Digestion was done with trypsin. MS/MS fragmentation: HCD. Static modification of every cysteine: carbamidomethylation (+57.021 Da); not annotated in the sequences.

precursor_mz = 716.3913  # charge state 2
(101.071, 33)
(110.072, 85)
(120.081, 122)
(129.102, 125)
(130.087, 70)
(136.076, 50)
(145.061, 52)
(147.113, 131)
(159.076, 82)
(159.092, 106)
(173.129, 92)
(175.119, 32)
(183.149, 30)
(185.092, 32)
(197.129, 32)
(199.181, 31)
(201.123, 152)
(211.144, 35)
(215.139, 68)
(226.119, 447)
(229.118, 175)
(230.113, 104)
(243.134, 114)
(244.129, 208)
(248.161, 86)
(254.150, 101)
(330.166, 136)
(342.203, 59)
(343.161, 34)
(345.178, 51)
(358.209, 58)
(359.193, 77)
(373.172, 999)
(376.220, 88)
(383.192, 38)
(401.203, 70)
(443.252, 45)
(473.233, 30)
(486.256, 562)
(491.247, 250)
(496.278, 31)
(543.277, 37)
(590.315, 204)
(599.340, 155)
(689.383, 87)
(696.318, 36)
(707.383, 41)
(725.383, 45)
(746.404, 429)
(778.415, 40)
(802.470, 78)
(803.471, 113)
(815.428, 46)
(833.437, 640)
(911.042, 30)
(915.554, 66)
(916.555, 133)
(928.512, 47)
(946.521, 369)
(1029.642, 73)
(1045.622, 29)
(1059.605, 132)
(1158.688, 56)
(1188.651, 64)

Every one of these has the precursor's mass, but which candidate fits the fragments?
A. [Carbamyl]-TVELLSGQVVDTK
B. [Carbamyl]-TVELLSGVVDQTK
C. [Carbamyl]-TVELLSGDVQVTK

B.

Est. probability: 99%
Fragment matches:
101.071 → immonium Q
129.102 → y1-H2O+
130.087 → y1-NH3+
145.061 → b1+
147.113 → y1+
173.129 → internal LS-CO
201.123 → internal LS
215.139 → internal EL-CO
226.119 → b2-H2O+
229.118 → internal VE
230.113 → internal QT
243.134 → internal EL
244.129 → b2+
248.161 → y2+
342.203 → internal VEL
343.161 → internal VDQ
345.178 → a3+
358.209 → y3-H2O+
359.193 → y3-NH3+
373.172 → b3+
376.220 → y3+
443.252 → internal ELLS
473.233 → y4-H2O+
486.256 → b4+
491.247 → y4+
590.315 → y5+
599.340 → b5+
689.383 → y6+
707.383 → precursor-H2O++
725.383 → b7-H2O+
746.404 → y7+
815.428 → y8-H2O+
833.437 → y8+
928.512 → y9-H2O+
946.521 → y9+
1059.605 → y10+
1188.651 → y11+